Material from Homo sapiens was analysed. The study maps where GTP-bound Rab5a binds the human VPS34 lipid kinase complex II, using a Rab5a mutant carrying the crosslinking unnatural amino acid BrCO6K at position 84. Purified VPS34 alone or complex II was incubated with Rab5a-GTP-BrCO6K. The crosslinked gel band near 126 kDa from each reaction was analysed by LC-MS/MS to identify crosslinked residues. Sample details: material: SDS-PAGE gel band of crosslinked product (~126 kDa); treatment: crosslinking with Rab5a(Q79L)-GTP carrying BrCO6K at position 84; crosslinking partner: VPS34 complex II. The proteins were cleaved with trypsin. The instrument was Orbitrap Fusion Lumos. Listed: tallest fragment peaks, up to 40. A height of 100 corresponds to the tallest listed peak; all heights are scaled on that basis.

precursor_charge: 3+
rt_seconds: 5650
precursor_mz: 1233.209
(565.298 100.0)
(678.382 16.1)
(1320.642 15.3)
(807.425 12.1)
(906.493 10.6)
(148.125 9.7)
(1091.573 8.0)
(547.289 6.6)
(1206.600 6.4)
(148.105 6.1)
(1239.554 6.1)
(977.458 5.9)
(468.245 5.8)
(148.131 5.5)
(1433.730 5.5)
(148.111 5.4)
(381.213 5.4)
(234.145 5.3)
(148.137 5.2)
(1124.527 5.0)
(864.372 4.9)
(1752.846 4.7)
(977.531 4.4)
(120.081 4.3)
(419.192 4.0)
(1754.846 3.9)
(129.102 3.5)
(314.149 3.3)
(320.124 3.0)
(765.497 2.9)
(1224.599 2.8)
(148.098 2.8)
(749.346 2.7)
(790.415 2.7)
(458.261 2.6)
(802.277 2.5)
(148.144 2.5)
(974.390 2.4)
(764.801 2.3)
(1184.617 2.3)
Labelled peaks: F immonium = 120.081, y1-H2O = 129.102, y2 = 234.145, FDG internal = 320.124, y3 = 381.213, PSFS internal = 419.192, y4 = 468.245, y5-H2O = 547.289, y5 = 565.298, y6 = 678.382, b6 = 749.346, y7 = 807.425, b7 = 864.372, y8 = 906.493, b8 = 977.458, y9 = 977.531, y10 = 1091.573, b9 = 1124.527, y11 = 1206.600, b10 = 1239.554, y12 = 1320.642, y13 = 1433.730, y16 = 1752.846
ID: VEKDYNDLFDGDDM(ox)SNAGDFLNDNAVEIPSFSK
Assignment confidence: near certain, 99%
Next best: -
Calculated monoisotopic mass: 3696.6050 Da
Share of listed intensity explained: 79%
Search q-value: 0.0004
Organism: Homo sapiens
Observed mass: 3696.605 Da